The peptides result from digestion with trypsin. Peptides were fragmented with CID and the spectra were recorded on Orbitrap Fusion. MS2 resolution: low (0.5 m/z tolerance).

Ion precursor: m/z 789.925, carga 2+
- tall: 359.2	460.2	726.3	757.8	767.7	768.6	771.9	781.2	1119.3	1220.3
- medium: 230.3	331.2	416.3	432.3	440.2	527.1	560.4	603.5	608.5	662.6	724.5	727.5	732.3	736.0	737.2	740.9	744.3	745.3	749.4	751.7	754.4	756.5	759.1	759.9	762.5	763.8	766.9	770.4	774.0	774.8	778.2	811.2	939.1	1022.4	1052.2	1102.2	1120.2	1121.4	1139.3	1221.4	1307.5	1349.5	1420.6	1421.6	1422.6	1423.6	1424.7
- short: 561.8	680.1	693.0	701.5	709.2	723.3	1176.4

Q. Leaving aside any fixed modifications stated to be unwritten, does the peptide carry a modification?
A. Yes, the peptide carries a TMT 6/10/11-plex tag on the N-terminus.

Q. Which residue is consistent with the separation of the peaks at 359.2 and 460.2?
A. The difference is 101.0, which corresponds to threonine (T), residue mass 101.0.

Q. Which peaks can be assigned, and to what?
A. 331.2 is a1, 359.2 is b1, 432.3 is a2, 440.2 is y4, 460.2 is b2, 527.1 is y5, 560.4 is y11^2, 737.2 is y7-NH3, 754.4 is y7, 768.6 is b5, 781.2 is prec-H2O^2, 811.2 is y8, 1022.4 is y10, 1119.3 is y11, 1120.2 is y11 13C, 1139.3 is b9, 1220.3 is y12, 1221.4 is y12 13C, 1307.5 is b11

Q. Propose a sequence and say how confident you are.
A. [TMT6plex]-ETPPNGNLSPAPR
Assignment confidence: almost certain, 99%